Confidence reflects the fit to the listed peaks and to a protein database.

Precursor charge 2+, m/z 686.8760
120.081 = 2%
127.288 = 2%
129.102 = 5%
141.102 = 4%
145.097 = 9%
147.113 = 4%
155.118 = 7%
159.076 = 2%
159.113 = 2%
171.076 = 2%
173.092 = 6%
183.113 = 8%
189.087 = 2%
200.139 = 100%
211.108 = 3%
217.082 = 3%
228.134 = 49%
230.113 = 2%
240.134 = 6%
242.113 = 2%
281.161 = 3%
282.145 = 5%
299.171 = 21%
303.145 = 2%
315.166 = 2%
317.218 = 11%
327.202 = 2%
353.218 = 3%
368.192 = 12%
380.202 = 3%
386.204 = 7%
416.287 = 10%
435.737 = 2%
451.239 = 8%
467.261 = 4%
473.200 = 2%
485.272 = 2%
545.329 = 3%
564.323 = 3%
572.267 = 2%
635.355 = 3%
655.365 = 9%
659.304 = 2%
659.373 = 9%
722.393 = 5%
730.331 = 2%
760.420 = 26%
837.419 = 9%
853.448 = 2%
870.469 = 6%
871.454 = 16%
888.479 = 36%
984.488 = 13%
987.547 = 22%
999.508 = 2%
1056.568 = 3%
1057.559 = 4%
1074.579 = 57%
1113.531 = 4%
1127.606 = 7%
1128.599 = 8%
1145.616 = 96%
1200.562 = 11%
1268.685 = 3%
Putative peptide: NIASVQTNEVGLK - confident, 99%
Chemical formula: C58H101N17O21 | Monoisotopic mass: 1371.7358 Da | Error: +1.2 ppm | Cleavages seen: 10 of 12 | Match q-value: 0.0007 | Organism: Homo sapiens | Measured neutral mass: 1371.737 Da
Fragment annotation:
120.081 = 2% "unassigned"
127.288 = 2% "unassigned"
129.102 = 5% "y1-H2O"
141.102 = 4% "unassigned"
145.097 = 9% "unassigned"
147.113 = 4% "y1"
155.118 = 7% "unassigned"
159.076 = 2% "AS internal"
159.113 = 2% "unassigned"
171.076 = 2% "unassigned"
173.092 = 6% "unassigned"
183.113 = 8% "unassigned"
189.087 = 2% "unassigned"
200.139 = 100% "a2"
211.108 = 3% "b2-NH3"
217.082 = 3% "unassigned"
228.134 = 49% "b2"
230.113 = 2% "QT internal"
240.134 = 6% "unassigned"
242.113 = 2% "unassigned"
281.161 = 3% "b3-H2O"
282.145 = 5% "b3-NH3"
299.171 = 21% "b3"
303.145 = 2% "unassigned"
315.166 = 2% "SVQ internal"
317.218 = 11% "y3"
327.202 = 2% "unassigned"
353.218 = 3% "unassigned"
368.192 = 12% "b4-H2O"
380.202 = 3% "unassigned"
386.204 = 7% "b4"
416.287 = 10% "y4"
435.737 = 2% "y8-H2O²⁺"
451.239 = 8% "unassigned"
467.261 = 4% "b5-H2O"
473.200 = 2% "QTNE internal"
485.272 = 2% "b5"
545.329 = 3% "y5"
564.323 = 3% "unassigned"
572.267 = 2% "unassigned"
635.355 = 3% "unassigned"
655.365 = 9% "unassigned"
659.304 = 2% "unassigned"
659.373 = 9% "y6"
722.393 = 5% "unassigned"
730.331 = 2% "unassigned"
760.420 = 26% "y7"
837.419 = 9% "unassigned"
853.448 = 2% "unassigned"
870.469 = 6% "y8-H2O"
871.454 = 16% "y8-NH3"
888.479 = 36% "y8"
984.488 = 13% "unassigned"
987.547 = 22% "y9"
999.508 = 2% "unassigned"
1056.568 = 3% "y10-H2O"
1057.559 = 4% "y10-NH3"
1074.579 = 57% "y10"
1113.531 = 4% "unassigned"
1127.606 = 7% "y11-H2O"
1128.599 = 8% "y11-NH3"
1145.616 = 96% "y11"
1200.562 = 11% "unassigned"
1268.685 = 3% "unassigned"

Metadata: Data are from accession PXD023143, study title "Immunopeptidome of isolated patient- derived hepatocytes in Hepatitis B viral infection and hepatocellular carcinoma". The sample comes from Homo sapiens. Conditions of this sample: extract: HLA-I bound peptides (immunoprecipitation). These are peptides measured without any protease digest. These are HCD spectra acquired on Orbitrap Fusion Lumos.